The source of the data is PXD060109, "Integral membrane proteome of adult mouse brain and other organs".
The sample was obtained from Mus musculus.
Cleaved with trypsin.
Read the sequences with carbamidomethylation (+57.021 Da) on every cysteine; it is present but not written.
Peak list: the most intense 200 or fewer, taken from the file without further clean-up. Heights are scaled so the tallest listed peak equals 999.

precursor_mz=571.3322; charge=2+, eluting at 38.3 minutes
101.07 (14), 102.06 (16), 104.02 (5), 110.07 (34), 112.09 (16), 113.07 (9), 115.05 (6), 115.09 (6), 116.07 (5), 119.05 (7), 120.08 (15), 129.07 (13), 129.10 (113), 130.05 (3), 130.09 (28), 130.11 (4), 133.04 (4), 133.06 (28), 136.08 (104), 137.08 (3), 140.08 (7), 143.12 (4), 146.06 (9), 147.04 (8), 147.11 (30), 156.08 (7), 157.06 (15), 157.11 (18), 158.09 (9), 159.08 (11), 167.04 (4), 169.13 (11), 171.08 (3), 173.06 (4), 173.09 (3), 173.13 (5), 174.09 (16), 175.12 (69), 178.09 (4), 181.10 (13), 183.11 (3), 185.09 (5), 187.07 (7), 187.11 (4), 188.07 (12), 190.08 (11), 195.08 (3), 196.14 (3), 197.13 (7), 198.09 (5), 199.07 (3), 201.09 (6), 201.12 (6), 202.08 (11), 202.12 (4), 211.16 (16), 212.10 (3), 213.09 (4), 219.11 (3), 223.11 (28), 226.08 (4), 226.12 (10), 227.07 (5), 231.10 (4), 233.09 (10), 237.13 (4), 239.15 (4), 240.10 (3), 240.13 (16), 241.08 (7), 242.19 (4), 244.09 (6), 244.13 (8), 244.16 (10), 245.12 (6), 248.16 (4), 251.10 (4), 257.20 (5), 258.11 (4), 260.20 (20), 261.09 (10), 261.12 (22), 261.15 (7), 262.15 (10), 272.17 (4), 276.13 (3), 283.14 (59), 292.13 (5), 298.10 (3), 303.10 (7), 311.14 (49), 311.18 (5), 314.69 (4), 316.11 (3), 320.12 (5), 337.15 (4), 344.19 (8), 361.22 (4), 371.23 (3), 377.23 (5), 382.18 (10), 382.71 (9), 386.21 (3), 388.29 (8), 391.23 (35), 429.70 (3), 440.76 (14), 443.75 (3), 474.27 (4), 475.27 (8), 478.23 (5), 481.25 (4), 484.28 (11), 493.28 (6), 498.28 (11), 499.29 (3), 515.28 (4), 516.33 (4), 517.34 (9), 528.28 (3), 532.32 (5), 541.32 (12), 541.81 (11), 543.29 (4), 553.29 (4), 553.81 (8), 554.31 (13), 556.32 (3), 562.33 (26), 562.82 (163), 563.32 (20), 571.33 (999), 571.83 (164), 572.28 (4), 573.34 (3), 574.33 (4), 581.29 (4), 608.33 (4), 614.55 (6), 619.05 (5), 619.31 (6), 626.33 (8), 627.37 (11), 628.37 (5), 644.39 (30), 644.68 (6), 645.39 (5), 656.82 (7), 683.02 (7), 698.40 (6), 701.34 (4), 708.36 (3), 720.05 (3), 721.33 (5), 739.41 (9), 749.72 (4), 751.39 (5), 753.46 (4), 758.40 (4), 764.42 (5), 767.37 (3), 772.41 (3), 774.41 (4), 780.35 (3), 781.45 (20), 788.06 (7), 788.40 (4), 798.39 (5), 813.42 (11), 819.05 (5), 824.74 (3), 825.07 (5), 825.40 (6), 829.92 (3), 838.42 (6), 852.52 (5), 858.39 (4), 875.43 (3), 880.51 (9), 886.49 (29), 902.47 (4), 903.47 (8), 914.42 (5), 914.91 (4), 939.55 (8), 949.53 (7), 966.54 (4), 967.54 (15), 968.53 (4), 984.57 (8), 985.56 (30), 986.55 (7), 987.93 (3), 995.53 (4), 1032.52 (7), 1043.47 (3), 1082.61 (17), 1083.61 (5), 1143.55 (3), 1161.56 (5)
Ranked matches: {"RVFLQHVSR": "firm"}
PTMs: none | Chemical formula: C51H84N18O12 | Intensity explained: 58% | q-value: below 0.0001 | Taxon: Mus musculus | Residues whose order the peaks leave open: none
Matched peaks: {"175.12": "y1", "262.15": "y2", "361.22": "y3", "498.28": "y4", "626.33": "y5", "739.41": "y6", "886.49": "y7", "443.75": "y7++", "985.56": "y8", "493.28": "y8++", "516.33": "b4", "644.39": "b5", "781.45": "b6", "391.23": "b6++", "880.51": "b7", "440.76": "b7++", "967.54": "b8", "484.28": "b8++", "157.11": "y1-H2O", "158.09": "y1-NH3", "245.12": "y2-NH3", "344.19": "y3-NH3", "481.25": "y4-NH3", "608.33": "y5-H2O", "968.53": "y8-NH3", "239.15": "b2-NH3", "386.21": "b3-NH3", "627.37": "b5-NH3", "764.42": "b6-NH3", "382.71": "b6-NH3++", "949.53": "b8-H2O", "475.27": "b8-H2O++", "852.52": "a7", "939.55": "a8", "562.33": "prec-H2O++", "562.82": "prec-NH3++", "571.33": "prec++", "101.07": "imm(Q)", "110.07": "imm(H)", "112.09": "imm(R-NH3)", "120.08": "imm(F)", "563.32": "prec-NH3++ isotope", "571.83": "prec++ isotope", "628.37": "b5-NH3 isotope"}